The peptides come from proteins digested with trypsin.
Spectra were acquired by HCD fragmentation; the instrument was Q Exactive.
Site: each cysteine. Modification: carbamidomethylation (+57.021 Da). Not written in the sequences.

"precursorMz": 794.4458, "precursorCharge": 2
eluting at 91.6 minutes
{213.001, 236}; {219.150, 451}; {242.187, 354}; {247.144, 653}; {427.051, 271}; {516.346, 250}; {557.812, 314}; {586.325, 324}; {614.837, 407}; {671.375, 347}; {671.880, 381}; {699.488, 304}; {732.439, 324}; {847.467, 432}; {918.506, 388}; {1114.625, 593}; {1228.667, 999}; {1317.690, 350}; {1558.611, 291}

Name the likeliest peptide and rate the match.
FVIGGPVADTGLTGRK
Chance of being right: 0.99

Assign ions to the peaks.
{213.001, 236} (n/a); {219.150, 451} (a2); {242.187, 354} (n/a); {247.144, 653} (b2); {427.051, 271} (n/a); {516.346, 250} (n/a); {557.812, 314} (y11^2); {586.325, 324} (y12^2); {614.837, 407} (y13^2); {671.375, 347} (y14^2); {671.880, 381} (y14^2 13C); {699.488, 304} (n/a); {732.439, 324} (y7); {847.467, 432} (y8); {918.506, 388} (y9); {1114.625, 593} (y11); {1228.667, 999} (b13); {1317.690, 350} (n/a); {1558.611, 291} (n/a)